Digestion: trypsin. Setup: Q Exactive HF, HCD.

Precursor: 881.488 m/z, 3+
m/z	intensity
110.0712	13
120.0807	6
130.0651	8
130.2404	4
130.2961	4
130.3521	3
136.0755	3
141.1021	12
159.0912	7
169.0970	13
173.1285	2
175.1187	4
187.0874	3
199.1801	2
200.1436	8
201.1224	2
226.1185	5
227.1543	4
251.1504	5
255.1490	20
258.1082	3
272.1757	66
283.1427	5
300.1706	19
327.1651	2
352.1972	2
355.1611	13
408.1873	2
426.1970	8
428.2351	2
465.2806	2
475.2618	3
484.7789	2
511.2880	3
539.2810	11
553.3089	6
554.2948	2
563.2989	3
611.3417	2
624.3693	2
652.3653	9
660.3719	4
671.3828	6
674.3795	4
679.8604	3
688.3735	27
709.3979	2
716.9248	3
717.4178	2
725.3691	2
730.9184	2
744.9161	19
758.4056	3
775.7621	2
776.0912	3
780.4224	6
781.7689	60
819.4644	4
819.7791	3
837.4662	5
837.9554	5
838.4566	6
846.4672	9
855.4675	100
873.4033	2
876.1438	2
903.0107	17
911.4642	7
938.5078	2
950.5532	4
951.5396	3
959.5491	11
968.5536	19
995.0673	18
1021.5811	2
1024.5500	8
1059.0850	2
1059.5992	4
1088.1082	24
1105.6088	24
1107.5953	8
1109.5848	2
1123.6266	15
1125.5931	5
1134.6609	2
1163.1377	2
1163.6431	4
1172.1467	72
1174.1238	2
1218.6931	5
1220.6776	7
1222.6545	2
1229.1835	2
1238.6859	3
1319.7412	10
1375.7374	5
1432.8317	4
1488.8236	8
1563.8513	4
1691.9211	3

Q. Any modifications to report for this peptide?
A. The answer is no.

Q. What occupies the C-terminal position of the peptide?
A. That is arginine (R).

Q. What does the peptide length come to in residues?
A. The peptide is 24 residues long.

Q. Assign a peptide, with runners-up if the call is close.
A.
- WLPAGEALLQMITIHLPSPVTAQR, 0.99

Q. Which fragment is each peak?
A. 855.4675 y8, 1172.1467 y22++, 272.1757 a2, 781.7689 y22+++, 1105.6088 y10, 1088.1082 y20++, 300.1706 b2, 968.5536 y9, 995.0673 y18++, 903.0107 y16++, 1123.6266 y21++, 355.1611 int PAGE, 110.0712 Imm-H, 169.0970 int PA, 141.1021 int PA-CO, 539.2810 int PAGEAL, 959.5491 y17++, 1319.7412 y12, 846.4672 y15++, 426.1970 int PAGEA, 159.0912 Imm-W, 553.3089 y10++, 838.4566 b15++ isotope, 671.3828 y6, 837.4662 y8-H2O, 1218.6931 y11, 226.1185 int PAG, 837.9554 b15++, 251.1504 int IH, 1059.5992 y19++, 1563.8513 y14, 175.1187 y1, 660.3719 y12++, 1432.8317 y13, 1163.6431 y22-NH3++, 819.4644 y23+++, 1691.9211 y15, 758.4056 y7, 258.1082 int AGE, 475.2618 y4, 716.9248 y13++, 951.5396 b9, 173.1285 int VT-CO, 201.1224 int VT, 352.1972 int TIH, 465.2806 int ITIH, 484.7789 y9++, 428.2351 y8++, 725.3691 b7, 1163.1377 y22-H2O++